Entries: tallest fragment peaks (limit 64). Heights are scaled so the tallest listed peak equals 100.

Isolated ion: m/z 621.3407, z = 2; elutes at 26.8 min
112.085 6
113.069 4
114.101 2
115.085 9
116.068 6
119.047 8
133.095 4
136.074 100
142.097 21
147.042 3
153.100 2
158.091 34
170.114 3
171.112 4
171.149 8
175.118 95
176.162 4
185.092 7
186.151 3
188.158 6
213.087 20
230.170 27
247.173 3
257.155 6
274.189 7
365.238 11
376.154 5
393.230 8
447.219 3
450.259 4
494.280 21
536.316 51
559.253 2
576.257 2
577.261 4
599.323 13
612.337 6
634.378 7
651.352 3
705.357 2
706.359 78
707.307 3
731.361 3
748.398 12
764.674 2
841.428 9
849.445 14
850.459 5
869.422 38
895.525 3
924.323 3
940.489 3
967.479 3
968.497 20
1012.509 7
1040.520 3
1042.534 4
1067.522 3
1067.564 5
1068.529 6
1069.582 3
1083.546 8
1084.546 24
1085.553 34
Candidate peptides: {"[+229.1629]-YTPDYVVR": "99%"}
Mods: a TMT 6/10/11-plex tag on the N-terminus
Chemical formula: C55[13C]4H89N12[15N]O16
Calculated mass: 1240.6655 Da
Error: +1.1 ppm
Observed mass: 1240.667 Da
Order not shown by the fragments: none
Labelled peaks:
112.085 6 unassigned
113.069 4 unassigned
114.101 2 unassigned
115.085 9 unassigned
116.068 6 unassigned
119.047 8 unassigned
133.095 4 unassigned
136.074 100 imm(Y)
142.097 21 unassigned
147.042 3 unassigned
153.100 2 unassigned
158.091 34 y1-NH3
170.114 3 unassigned
171.112 4 unassigned
171.149 8 unassigned
175.118 95 y1
176.162 4 unassigned
185.092 7 internal-PD-CO
186.151 3 unassigned
188.158 6 unassigned
213.087 20 internal-PD
230.170 27 cleaved tag
247.173 3 unassigned
257.155 6 unassigned
274.189 7 y2
365.238 11 a1
376.154 5 unassigned
393.230 8 b1
447.219 3 unassigned
450.259 4 unassigned
494.280 21 b2
536.316 51 y4
559.253 2 unassigned
576.257 2 unassigned
577.261 4 unassigned
599.323 13 unassigned
612.337 6 precursor-H2O^2+
634.378 7 unassigned
651.352 3 y5
705.357 2 unassigned
706.359 78 b4
707.307 3 unassigned
731.361 3 y6-NH3
748.398 12 y6
764.674 2 unassigned
841.428 9 a5
849.445 14 y7
850.459 5 unassigned
869.422 38 b5
895.525 3 unassigned
924.323 3 unassigned
940.489 3 a6
967.479 3 unassigned
968.497 20 b6
1012.509 7 unassigned
1040.520 3 unassigned
1042.534 4 unassigned
1067.522 3 unassigned
1067.564 5 b7
1068.529 6 unassigned
1069.582 3 unassigned
1083.546 8 unassigned
1084.546 24 unassigned
1085.553 34 unassigned

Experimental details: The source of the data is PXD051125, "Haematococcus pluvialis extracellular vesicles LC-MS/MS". The study profiles the proteins of extracellular vesicles isolated from the culture medium of the microalga Haematococcus pluvialis at three growth stages (green vegetative motile, green nonmotile, red nonmotile cyst), grown under high light and sodium acetate stress. Two biological replicates per stage were TMT-labelled, pooled, and fractionated by HPLC before LC-MS/MS. Sample details: organism: Haematococcus pluvialis; material: extracellular vesicles from culture medium; treatment: high light (350 µmol/m2/s) and sodium acetate (45 mM) stress; extract: exosome protein extraction kit, tryptic peptides; method: TMT labelling, HPLC fractionation, LC-MS/MS. enzyme=trypsin.